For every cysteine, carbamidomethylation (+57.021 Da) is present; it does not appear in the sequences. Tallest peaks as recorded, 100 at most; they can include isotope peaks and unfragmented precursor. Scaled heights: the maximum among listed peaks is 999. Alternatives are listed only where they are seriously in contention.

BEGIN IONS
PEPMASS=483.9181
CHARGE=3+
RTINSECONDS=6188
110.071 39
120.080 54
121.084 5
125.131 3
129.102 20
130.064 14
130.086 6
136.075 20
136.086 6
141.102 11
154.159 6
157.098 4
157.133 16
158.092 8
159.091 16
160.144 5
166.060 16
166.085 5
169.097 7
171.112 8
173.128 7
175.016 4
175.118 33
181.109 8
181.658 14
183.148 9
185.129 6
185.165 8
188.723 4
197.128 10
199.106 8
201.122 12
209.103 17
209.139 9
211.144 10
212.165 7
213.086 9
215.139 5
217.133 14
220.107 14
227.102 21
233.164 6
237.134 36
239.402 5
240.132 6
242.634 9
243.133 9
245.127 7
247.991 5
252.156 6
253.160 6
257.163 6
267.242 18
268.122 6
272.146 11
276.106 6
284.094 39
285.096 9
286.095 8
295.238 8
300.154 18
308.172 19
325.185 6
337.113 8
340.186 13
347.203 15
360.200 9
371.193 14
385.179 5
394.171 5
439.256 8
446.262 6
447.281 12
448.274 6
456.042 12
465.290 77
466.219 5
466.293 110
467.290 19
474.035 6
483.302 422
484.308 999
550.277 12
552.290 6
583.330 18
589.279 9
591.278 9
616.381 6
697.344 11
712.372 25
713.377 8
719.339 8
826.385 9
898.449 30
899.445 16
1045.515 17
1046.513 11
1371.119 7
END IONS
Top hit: VHAPFWEVHATR
P(correct): 0.99
Monoisotopic mass: 1448.7313 Da | Intensity explained: 14% | Cleavages seen: 9 of 11 | Protein: Methyltransferase domain-containing protein (Rv2675c, I6Y1G8)
Assignments:
- imm F, 120.080
- imm H, 110.071
- b2, 237.134
- y1, 175.118
- y7, 898.449
- y6, 712.372
- b3, 308.172
- y5, 583.330
- y8, 1045.515
- y7 isotope, 899.445
- imm W, 159.091
- y3, 347.203
- y8 isotope, 1046.513
- y4^2, 242.634
- a2, 209.139
- y6 isotope, 713.377
- y1-NH3, 158.092
- b5, 552.290
- imm F isotope, 121.084

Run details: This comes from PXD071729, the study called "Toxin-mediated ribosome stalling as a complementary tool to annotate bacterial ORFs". In terms of species, the sample is from Mycobacterium tuberculosis H37Rv. Digested with trypsin. Recorded on Orbitrap Eclipse.